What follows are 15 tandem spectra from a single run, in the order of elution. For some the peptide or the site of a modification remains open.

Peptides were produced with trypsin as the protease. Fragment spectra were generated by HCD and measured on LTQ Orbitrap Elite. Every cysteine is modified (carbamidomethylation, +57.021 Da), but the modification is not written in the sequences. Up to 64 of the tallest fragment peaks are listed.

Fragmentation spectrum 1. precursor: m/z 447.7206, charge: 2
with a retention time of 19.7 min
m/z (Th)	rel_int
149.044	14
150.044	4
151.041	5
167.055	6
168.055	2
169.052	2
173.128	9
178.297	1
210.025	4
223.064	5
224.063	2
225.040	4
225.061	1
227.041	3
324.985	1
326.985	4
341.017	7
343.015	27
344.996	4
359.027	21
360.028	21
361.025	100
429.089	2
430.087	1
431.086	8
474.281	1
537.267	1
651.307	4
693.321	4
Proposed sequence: SLNTMAEK picked at isotope +1
Confidence in the match: 0.45
Precursor neutral mass: 893.427 Da (M+1 peak)
What each peak is:
| m/z | ion |
|---|---|
| 173.128 | a2 |
| 693.321 | y6 |

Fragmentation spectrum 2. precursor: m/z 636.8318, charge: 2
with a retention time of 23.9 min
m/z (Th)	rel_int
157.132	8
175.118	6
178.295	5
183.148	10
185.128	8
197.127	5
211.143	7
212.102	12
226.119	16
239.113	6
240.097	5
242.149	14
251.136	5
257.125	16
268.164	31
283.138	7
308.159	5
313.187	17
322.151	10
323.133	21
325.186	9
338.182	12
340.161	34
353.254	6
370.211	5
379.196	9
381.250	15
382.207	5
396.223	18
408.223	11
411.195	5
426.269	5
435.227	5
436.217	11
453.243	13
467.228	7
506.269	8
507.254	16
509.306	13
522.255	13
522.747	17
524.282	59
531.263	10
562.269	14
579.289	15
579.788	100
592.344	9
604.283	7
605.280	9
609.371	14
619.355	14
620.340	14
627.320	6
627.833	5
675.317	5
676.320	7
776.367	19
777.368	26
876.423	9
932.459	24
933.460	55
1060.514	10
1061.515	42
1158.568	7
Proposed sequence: LPQGVTAHEYR picked at isotope +2
Confidence in the match: 0.99
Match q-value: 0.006 | Precursor neutral mass: 1271.649 Da (M+2 peak)
What each peak is:
| m/z | ion |
|---|---|
| 175.118 | y1 |
| 183.148 | a2 |
| 211.143 | b2 |
| 338.182 | y2 |
| 379.196 | b4-NH3 |
| 396.223 | b4 |
| 467.228 | y3 |
| 522.255 | y9-NH3++ |
| 579.289 | y10++ |
| 579.788 | y10++ isotope |
| 604.283 | y4 |
| 627.320 | p-NH3++ |
| 675.317 | y5 |
| 676.320 | y5 isotope |
| 776.367 | y6 |
| 777.368 | y6 isotope |
| 932.459 | y8 |
| 933.460 | y8 isotope |
| 1060.514 | y9 |
| 1061.515 | y9 isotope |

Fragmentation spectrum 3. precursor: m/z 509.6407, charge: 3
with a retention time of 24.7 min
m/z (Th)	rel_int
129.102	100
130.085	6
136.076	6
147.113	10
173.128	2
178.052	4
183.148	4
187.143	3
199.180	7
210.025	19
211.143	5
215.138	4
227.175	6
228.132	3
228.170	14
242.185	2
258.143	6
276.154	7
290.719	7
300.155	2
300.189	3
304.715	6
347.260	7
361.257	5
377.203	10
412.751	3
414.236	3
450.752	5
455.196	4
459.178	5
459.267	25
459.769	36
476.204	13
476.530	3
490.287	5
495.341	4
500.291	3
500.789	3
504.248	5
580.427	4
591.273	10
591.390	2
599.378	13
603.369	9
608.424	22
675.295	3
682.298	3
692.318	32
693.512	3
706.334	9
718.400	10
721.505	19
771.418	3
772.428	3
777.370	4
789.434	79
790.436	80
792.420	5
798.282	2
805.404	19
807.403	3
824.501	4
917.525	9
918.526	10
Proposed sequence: KRPIIIITSNNEK picked at isotope +1
Confidence in the match: 0.99
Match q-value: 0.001 | Precursor neutral mass: 1525.900 Da (M+1 peak)
What each peak is:
| m/z | ion |
|---|---|
| 129.102 | y1-H2O |
| 130.085 | y1-NH3 |
| 147.113 | y1 |
| 258.143 | y2-H2O |
| 276.154 | y2 |
| 304.715 | b5++ |
| 361.257 | b6++ |
| 495.341 | b4 |
| 504.248 | y4 |
| 580.427 | a5 |
| 591.273 | y5 |
| 591.390 | b5-NH3 |
| 608.424 | b5 |
| 675.295 | y6-NH3 |
| 692.318 | y6 |
| 693.512 | a6 |
| 721.505 | b6 |
| 805.404 | y7 |

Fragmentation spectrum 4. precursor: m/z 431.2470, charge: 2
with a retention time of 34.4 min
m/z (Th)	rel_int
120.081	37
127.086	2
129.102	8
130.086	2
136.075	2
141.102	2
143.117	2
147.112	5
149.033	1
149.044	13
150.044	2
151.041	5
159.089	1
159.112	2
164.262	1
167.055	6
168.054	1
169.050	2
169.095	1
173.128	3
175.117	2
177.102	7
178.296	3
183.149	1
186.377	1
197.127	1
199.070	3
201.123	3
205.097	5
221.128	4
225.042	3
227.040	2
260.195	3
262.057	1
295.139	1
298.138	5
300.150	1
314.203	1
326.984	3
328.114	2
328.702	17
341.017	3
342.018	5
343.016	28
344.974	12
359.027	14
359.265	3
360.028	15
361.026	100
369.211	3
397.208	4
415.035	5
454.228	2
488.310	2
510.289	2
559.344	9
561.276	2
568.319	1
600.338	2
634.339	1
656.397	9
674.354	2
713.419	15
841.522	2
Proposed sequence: FGPAEVLK picked at isotope +1
Confidence in the match: 0.99
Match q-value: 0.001 | Precursor neutral mass: 860.479 Da (M+1 peak)
What each peak is:
| m/z | ion |
|---|---|
| 120.081 | Imm-F |
| 129.102 | y1-H2O |
| 130.086 | y1-NH3 |
| 147.112 | y1 |
| 177.102 | a2 |
| 205.097 | b2 |
| 260.195 | y2 |
| 298.138 | internal PAE |
| 328.702 | y6++ |
| 359.265 | y3 |
| 397.208 | internal PAEV |
| 488.310 | y4 |
| 510.289 | internal PAEVL |
| 559.344 | y5 |
| 656.397 | y6 |
| 713.419 | y7 |

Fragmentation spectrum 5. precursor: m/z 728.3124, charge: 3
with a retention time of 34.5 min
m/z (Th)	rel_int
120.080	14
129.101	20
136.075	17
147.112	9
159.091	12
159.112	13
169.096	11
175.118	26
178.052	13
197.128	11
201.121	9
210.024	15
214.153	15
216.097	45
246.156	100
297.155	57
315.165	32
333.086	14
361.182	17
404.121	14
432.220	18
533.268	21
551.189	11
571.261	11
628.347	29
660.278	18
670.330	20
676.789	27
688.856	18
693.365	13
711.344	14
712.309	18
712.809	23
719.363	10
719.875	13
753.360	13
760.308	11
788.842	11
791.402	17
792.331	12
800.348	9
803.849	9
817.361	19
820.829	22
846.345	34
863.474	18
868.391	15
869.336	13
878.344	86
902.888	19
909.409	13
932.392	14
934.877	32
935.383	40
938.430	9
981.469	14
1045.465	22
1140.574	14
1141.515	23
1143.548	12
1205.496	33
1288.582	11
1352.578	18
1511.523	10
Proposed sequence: VSQIN(+0.98)GCAFCLDM(+15.99)HTADAR
Confidence in the match: 0.90
Mass error: -4.0 ppm | Precursor neutral mass: 2181.915 Da
What each peak is:
| m/z | ion |
|---|---|
| 120.080 | Imm-F |
| 159.112 | a2 |
| 169.096 | b2-H2O |
| 175.118 | y1 |
| 216.097 | internal SQ |
| 246.156 | y2 |
| 297.155 | b3-H2O |
| 315.165 | b3 |
| 333.086 | internal N(+0.98)GC |
| 361.182 | y3 |
| 404.121 | internal N(+0.98)GCA |
| 432.220 | y4 |
| 533.268 | y5 |
| 670.330 | y6 |
| 676.789 | y11++ |
| 712.309 | y12++ |
| 712.809 | y12++ isotope |
| 753.360 | y7-CH4SO |
| 792.331 | y13++ |
| 800.348 | y7-NH3 |
| 817.361 | y7 |
| 820.829 | y14++ |
| 846.345 | y15-CH4SO++ |
| 868.391 | y8-CH4SO |
| 869.336 | y15-H2O++ |
| 878.344 | y15++ |
| 902.888 | b16-H2O++ |
| 932.392 | y8 |
| 934.877 | y16++ |
| 935.383 | y16++ isotope |
| 981.469 | y9-CH4SO |
| 1045.465 | y9 |
| 1205.496 | y10 |
| 1352.578 | y11 |

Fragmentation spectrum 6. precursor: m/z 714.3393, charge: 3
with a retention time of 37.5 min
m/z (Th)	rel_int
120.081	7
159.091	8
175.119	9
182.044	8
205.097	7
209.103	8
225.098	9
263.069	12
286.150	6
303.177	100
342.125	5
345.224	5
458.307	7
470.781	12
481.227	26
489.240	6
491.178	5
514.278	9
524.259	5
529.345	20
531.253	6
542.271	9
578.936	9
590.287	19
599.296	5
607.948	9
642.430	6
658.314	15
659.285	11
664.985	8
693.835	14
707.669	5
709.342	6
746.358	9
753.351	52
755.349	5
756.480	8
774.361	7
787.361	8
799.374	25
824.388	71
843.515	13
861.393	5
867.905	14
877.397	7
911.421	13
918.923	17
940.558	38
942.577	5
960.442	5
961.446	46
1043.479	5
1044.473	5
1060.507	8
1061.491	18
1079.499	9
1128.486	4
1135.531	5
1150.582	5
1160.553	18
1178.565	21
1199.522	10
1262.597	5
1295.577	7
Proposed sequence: FGISHGFMTTVHAYTADQR picked at isotope +2
Confidence in the match: 0.99
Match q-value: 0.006 | Precursor neutral mass: 2139.996 Da (M+2 peak)
What each peak is:
| m/z | ion |
|---|---|
| 120.081 | Imm-F |
| 175.119 | y1 |
| 205.097 | b2 |
| 209.103 | internal HA |
| 225.098 | internal SH |
| 286.150 | y2-NH3 |
| 303.177 | y2 |
| 481.227 | y8++ |
| 489.240 | y4 |
| 514.278 | a5 |
| 524.259 | b5-H2O |
| 542.271 | b5 |
| 590.287 | y5 |
| 599.296 | b6 |
| 607.948 | y16+++ |
| 658.314 | b12++ |
| 693.835 | b13++ |
| 707.669 | p-H2O+++ |
| 746.358 | b7 |
| 753.351 | y6 |
| 799.374 | y14++ |
| 824.388 | y7 |
| 867.905 | y15++ |
| 877.397 | b8 |
| 911.421 | y16++ |
| 918.923 | b17++ |
| 960.442 | b9-H2O |
| 961.446 | y8 |
| 1043.479 | y9-NH3 |
| 1044.473 | y9-NH3 isotope |
| 1060.507 | y9 |
| 1061.491 | b10-H2O |
| 1079.499 | b10 |
| 1160.553 | b11-H2O |
| 1178.565 | b11 |

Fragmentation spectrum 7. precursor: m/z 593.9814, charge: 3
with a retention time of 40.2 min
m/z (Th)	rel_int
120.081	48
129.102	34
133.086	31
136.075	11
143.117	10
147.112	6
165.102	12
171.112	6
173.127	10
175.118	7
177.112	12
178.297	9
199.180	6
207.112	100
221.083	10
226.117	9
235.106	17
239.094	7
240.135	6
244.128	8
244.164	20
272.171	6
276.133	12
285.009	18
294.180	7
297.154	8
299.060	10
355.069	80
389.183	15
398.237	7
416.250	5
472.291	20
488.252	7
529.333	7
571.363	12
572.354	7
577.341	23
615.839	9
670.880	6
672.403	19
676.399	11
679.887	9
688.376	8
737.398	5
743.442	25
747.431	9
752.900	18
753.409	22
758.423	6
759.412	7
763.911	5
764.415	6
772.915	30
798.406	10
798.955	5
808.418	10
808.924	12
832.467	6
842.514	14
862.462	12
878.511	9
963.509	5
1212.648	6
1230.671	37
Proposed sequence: SFADKPGLTDAFIATPK picked at isotope +1
Confidence in the match: 0.99
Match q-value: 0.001 | Precursor neutral mass: 1778.922 Da (M+1 peak)
What each peak is:
| m/z | ion |
|---|---|
| 120.081 | Imm-F |
| 129.102 | y1-H2O |
| 143.117 | internal GL-CO |
| 147.112 | y1 |
| 171.112 | internal GL |
| 207.112 | a2 |
| 235.106 | b2 |
| 244.128 | internal DK |
| 244.164 | y2 |
| 398.237 | y4-H2O |
| 416.250 | y4 |
| 529.333 | y5 |
| 615.839 | y12++ |
| 670.880 | y13-H2O++ |
| 676.399 | y6 |
| 679.887 | y13++ |
| 737.398 | y14++ |
| 747.431 | y7 |
| 763.911 | y15-H2O++ |
| 764.415 | y15-H2O++ isotope |
| 772.915 | y15++ |
| 798.406 | b8-H2O |
| 862.462 | y8 |
| 963.509 | y9 |
| 1212.648 | y12-H2O |
| 1230.671 | y12 |

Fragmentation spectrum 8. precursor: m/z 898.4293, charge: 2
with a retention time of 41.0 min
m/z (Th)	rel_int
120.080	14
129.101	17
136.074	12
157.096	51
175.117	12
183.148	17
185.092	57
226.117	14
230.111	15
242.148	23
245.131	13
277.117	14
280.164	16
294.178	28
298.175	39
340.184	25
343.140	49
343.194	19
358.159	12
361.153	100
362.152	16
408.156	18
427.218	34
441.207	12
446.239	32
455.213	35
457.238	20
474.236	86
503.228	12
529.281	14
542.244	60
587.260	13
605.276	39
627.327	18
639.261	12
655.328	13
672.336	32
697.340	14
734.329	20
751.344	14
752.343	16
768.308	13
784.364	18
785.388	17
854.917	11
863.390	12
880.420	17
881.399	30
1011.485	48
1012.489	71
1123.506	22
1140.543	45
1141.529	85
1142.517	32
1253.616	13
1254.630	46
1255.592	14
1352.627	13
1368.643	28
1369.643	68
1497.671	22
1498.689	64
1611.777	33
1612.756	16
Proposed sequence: SPLEDIENPQSQYFK picked at isotope +1
Confidence in the match: 0.99
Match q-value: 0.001 | Precursor neutral mass: 1794.844 Da (M+1 peak)
What each peak is:
| m/z | ion |
|---|---|
| 120.080 | Imm-F |
| 129.101 | y1-H2O |
| 136.074 | Imm-Y |
| 157.096 | a2 |
| 185.092 | b2 |
| 280.164 | b3-H2O |
| 294.178 | y2 |
| 298.175 | b3 |
| 340.184 | internal PLE |
| 358.159 | internal LED |
| 427.218 | b4 |
| 441.207 | internal PQSQ |
| 455.213 | internal PLED |
| 457.238 | y3 |
| 542.244 | b5 |
| 655.328 | b6 |
| 672.336 | y5 |
| 697.340 | internal PLEDIE |
| 751.344 | internal PQSQYF |
| 752.343 | internal PQSQYF isotope |
| 784.364 | b7 |
| 881.399 | b8-NH3 |
| 1011.485 | y8 |
| 1012.489 | y8 isotope |
| 1123.506 | b10 |
| 1140.543 | y9 |
| 1253.616 | y10 |
| 1254.630 | y10 isotope |
| 1368.643 | y11 |
| 1369.643 | y11 isotope |
| 1497.671 | y12 |

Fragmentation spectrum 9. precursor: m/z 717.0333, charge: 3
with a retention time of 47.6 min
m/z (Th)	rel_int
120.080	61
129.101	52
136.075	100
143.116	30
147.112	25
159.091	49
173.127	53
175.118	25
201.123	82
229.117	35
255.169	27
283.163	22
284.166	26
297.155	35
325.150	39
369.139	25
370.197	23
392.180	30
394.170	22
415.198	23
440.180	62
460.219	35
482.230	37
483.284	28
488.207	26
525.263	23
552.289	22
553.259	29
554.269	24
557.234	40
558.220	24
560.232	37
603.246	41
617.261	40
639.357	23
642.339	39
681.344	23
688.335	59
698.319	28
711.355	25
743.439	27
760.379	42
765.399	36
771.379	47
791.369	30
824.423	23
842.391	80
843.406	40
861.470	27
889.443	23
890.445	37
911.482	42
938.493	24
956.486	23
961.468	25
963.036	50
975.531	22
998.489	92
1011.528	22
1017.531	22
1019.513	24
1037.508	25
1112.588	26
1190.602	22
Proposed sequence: GAHTVLWNGTLGVAEFSNFK picked at isotope +1
Confidence in the match: 0.85
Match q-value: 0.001 | Precursor neutral mass: 2148.078 Da (M+1 peak)
What each peak is:
| m/z | ion |
|---|---|
| 120.080 | Imm-F |
| 129.101 | y1-H2O |
| 147.112 | y1 |
| 159.091 | Imm-W |
| 460.219 | b9-NH3++ |
| 765.399 | b7 |
| 842.391 | y7 |
| 998.489 | y9 |
| 1037.508 | b10 |

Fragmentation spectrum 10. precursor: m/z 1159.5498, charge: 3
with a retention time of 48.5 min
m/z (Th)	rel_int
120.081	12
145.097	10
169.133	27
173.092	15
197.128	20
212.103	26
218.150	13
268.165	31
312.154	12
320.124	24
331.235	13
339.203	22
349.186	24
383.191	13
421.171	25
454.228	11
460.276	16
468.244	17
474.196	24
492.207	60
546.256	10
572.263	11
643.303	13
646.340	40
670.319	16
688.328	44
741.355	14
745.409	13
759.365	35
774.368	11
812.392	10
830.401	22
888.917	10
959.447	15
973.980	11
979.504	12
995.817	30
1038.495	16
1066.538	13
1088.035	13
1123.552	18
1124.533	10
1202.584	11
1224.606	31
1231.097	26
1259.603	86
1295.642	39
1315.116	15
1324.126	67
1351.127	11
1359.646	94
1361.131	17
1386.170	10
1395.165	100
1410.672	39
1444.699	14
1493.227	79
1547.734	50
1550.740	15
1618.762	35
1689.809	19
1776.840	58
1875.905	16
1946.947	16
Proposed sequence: not identified
Precursor neutral mass: 3475.628 Da

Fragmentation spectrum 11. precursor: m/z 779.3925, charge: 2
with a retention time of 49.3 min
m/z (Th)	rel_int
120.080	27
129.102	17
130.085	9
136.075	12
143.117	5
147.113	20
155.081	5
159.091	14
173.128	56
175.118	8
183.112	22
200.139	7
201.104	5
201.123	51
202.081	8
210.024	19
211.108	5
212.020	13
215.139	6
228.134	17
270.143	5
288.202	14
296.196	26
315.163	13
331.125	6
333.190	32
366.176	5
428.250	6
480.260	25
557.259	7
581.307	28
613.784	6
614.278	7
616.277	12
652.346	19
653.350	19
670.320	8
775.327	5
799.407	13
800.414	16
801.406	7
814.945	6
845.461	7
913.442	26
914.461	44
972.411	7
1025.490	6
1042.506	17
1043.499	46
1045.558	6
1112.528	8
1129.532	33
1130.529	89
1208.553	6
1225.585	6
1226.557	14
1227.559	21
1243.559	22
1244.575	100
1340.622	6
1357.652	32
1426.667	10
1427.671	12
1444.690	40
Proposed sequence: ISLNSENFATFWK picked at isotope +1
Confidence in the match: 0.99
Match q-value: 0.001 | Precursor neutral mass: 1556.770 Da (M+1 peak)
What each peak is:
| m/z | ion |
|---|---|
| 120.080 | Imm-F |
| 129.102 | y1-H2O |
| 130.085 | y1-NH3 |
| 147.113 | y1 |
| 159.091 | Imm-W |
| 173.128 | a2 |
| 183.112 | b2-H2O |
| 200.139 | internal LN-CO |
| 201.123 | b2 |
| 202.081 | internal NS |
| 228.134 | internal LN |
| 296.196 | b3-H2O |
| 315.163 | internal SLN |
| 331.125 | internal NSE |
| 333.190 | y2 |
| 428.250 | b4 |
| 480.260 | y3 |
| 581.307 | y4 |
| 613.784 | y10-NH3++ |
| 652.346 | y5 |
| 653.350 | y5 isotope |
| 670.320 | y11-NH3++ |
| 799.407 | y6 |
| 800.414 | y6 isotope |
| 913.442 | y7 |
| 1042.506 | y8 |
| 1129.532 | y9 |
| 1130.529 | y9 isotope |
| 1226.557 | y10-NH3 |
| 1227.559 | y10-NH3 isotope |
| 1243.559 | y10 |
| 1426.667 | y12-NH3 |
| 1427.671 | y12-NH3 isotope |

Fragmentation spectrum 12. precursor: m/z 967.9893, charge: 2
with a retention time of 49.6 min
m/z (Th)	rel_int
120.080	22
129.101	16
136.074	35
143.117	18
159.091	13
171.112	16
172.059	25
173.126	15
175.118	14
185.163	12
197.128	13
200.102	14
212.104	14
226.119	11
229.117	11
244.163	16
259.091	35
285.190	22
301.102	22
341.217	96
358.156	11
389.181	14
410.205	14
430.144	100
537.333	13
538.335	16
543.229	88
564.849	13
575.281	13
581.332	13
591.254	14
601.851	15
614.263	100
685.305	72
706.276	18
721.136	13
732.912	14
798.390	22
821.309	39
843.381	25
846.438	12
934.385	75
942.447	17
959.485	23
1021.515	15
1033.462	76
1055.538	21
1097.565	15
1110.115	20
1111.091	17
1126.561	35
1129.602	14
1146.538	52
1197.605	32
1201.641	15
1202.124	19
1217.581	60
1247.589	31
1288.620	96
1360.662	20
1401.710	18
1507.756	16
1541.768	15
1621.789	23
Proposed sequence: AAGINFLDTAEMYPVPPK picked at isotope +1
Confidence in the match: 0.90
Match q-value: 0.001 | Precursor neutral mass: 1933.964 Da (M+1 peak)
What each peak is:
| m/z | ion |
|---|---|
| 120.080 | Imm-F |
| 129.101 | y1-H2O |
| 136.074 | Imm-Y |
| 200.102 | b3 |
| 244.163 | y2 |
| 341.217 | y3 |
| 410.205 | b5-NH3 |
| 537.333 | y5 |
| 538.335 | y5 isotope |
| 1247.589 | y11 |
| 1360.662 | y12 |
| 1507.756 | y13 |
| 1621.789 | y14 |

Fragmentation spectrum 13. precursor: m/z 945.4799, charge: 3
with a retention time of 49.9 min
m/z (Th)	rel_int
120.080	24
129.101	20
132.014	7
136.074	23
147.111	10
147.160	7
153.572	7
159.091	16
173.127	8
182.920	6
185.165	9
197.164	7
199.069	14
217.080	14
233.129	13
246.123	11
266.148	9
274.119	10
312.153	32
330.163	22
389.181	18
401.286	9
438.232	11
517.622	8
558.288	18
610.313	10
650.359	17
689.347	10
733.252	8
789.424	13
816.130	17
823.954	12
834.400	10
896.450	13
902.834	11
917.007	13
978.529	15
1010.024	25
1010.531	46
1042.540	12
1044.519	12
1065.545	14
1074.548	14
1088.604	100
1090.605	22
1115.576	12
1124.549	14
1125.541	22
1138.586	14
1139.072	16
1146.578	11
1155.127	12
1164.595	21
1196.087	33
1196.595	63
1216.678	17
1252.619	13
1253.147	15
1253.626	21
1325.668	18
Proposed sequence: ESLLDEQEGADALM(+15.99)VKPAGAYLDIIR picked at isotope +1
Confidence in the match: 0.90
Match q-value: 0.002 | Precursor neutral mass: 2833.418 Da (M+1 peak)
What each peak is:
| m/z | ion |
|---|---|
| 136.074 | Imm-Y |
| 199.069 | b2-H2O |
| 217.080 | b2 |
| 312.153 | b3-H2O |
| 330.163 | b3 |
| 401.286 | y3 |
| 823.954 | y15++ |
| 917.007 | y17++ |
| 1010.024 | y19++ |
| 1010.531 | y19++ isotope |
| 1065.545 | y20-NH3++ |
| 1088.604 | y10 |
| 1138.586 | y21++ |
| 1196.087 | y22++ |
| 1196.595 | y22++ isotope |
| 1216.678 | y11 |
| 1252.619 | y23++ |

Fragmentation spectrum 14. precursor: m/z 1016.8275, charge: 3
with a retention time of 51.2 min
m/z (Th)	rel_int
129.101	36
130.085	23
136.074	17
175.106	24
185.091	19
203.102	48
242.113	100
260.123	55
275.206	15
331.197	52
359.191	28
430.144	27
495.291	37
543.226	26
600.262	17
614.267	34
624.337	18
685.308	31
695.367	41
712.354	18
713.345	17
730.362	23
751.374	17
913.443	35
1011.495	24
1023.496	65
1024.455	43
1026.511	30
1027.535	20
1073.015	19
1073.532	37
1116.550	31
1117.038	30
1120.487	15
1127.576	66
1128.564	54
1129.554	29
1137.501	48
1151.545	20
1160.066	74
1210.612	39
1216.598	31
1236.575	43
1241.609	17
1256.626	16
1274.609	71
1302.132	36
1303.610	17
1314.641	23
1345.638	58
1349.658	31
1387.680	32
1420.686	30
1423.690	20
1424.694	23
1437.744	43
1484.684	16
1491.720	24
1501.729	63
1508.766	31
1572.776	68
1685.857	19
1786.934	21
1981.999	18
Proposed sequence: TTGVSGNLSSVGSDTLANLM(+15.99)TLW(+31.99)AEGYKK
Confidence in the match: 0.90
Mass error: -4.9 ppm | Precursor neutral mass: 3047.461 Da
What each peak is:
| m/z | ion |
|---|---|
| 129.101 | y1-H2O |
| 130.085 | y1-NH3 |
| 136.074 | Imm-Y |
| 175.106 | a2 |
| 185.091 | b2-H2O |
| 203.102 | b2 |
| 242.113 | b3-H2O |
| 260.123 | b3 |
| 275.206 | y2 |
| 331.197 | a4 |
| 359.191 | b4 |
| 495.291 | y4 |
| 600.262 | b7-NH3 |
| 624.337 | y5 |
| 695.367 | y6 |
| 712.354 | b8-H2O |
| 713.345 | b8-NH3 |
| 730.362 | b8 |
| 751.374 | y12++ |
| 913.443 | y7 |
| 1023.496 | y18++ |
| 1026.511 | y8 |
| 1073.015 | y19++ |
| 1116.550 | y20++ |
| 1127.576 | y9 |
| 1129.554 | b13-H2O |
| 1151.545 | y21-NH3++ |
| 1160.066 | y21++ |
| 1210.612 | y10-CH4SO |
| 1216.598 | y22++ |
| 1274.609 | y10 |
| 1302.132 | y24++ |
| 1345.638 | y25++ |
| 1387.680 | y11 |
| 1423.690 | y27++ |
| 1484.684 | y12-NH3 |
| 1501.729 | y12 |
| 1508.766 | y13-CH4SO |
| 1572.776 | y13 |
| 1685.857 | y14 |
| 1786.934 | y15 |

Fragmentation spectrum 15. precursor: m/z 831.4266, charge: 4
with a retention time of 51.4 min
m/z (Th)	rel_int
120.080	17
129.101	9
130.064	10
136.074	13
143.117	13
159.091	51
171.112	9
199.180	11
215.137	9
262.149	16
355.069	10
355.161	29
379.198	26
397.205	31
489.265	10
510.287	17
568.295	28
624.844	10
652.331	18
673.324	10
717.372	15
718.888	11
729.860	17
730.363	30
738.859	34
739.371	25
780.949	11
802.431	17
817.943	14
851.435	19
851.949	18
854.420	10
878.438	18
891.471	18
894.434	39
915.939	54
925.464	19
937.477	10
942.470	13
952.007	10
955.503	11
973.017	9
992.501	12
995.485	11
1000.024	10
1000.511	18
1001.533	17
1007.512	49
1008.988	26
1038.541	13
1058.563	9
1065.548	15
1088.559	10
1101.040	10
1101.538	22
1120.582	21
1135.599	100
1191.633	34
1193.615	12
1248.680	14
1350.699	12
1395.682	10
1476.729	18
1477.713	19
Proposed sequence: IPNTHLVM(+15.99)HGSSSVPQEWLAIINQYGGDIK picked at isotope +2
Confidence in the match: 0.85
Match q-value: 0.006 | Precursor neutral mass: 3321.677 Da (M+2 peak)
What each peak is:
| m/z | ion |
|---|---|
| 129.101 | y1-H2O |
| 136.074 | Imm-Y |
| 159.091 | Imm-W |
| 355.161 | internal PQE |
| 489.265 | y5 |
| 652.331 | y6 |
| 729.860 | b14-H2O++ |
| 730.363 | b14-NH3++ |
| 738.859 | b14++ |
| 851.435 | b16++ |
| 894.434 | y8 |
| 915.939 | b17++ |
| 1007.512 | y9 |
| 1008.988 | b18++ |
| 1101.040 | b20++ |
| 1101.538 | b20++ isotope |
| 1120.582 | y10 |
| 1191.633 | y11 |
| 1476.729 | b14 |